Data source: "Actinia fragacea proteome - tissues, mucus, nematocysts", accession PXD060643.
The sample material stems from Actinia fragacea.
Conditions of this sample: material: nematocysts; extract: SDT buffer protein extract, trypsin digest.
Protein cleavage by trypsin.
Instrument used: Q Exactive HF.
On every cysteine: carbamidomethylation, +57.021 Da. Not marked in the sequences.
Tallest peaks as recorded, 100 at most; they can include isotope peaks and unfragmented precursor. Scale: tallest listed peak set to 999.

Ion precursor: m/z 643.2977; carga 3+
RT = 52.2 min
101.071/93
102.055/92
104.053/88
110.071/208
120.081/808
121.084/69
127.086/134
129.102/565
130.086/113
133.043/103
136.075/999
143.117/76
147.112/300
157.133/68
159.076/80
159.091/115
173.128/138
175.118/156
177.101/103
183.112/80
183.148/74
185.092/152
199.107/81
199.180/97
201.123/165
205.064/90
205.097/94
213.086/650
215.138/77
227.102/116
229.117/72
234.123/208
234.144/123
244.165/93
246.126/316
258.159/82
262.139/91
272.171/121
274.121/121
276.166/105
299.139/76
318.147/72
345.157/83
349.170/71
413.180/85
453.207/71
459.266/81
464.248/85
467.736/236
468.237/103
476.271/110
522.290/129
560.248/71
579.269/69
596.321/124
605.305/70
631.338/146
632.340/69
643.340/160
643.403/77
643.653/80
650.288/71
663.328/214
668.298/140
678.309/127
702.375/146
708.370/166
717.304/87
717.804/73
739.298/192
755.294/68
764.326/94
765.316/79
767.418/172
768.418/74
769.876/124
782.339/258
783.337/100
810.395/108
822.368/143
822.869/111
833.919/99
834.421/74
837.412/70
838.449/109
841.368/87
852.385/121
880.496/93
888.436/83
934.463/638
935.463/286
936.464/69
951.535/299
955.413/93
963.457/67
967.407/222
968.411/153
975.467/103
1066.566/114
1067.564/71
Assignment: LSHDNTNPDPEWFLDK
Confidence: very high, 99%
Modified residues: none
Calculated mass: 1926.8748 Da
Precursor error: -1.8 ppm
Bond coverage: 10 of 15
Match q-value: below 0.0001
Order not fixed by the main ion series: L1-S2, H3-D4, N5-T6, P8-D9, F13-L14
Fragment matches: 147.112 -> y1 | 262.139 -> y2 | 522.290 -> y4 | 708.370 -> y5 | 837.412 -> y6 | 934.463 -> y7 | 467.736 -> y7 2+ | 201.123 -> b2 | 453.207 -> b4 | 668.298 -> b6 | 782.339 -> b7 | 129.102 -> y1-H2O | 130.086 -> y1-NH3 | 183.112 -> b2-H2O | 650.288 -> b6-H2O | 764.326 -> b7-H2O | 765.316 -> b7-NH3 | 173.128 -> a2 | 413.180 -> PEW internal | 560.248 -> PEWF internal | 102.055 -> imm. E | 110.071 -> imm. H | 120.081 -> imm. F | 159.091 -> imm. W | 121.084 -> imm. F isotope | 468.237 -> y7 2+ isotope | 783.337 -> b7 isotope | 935.463 -> y7 isotope | 936.464 -> y7 2nd isotope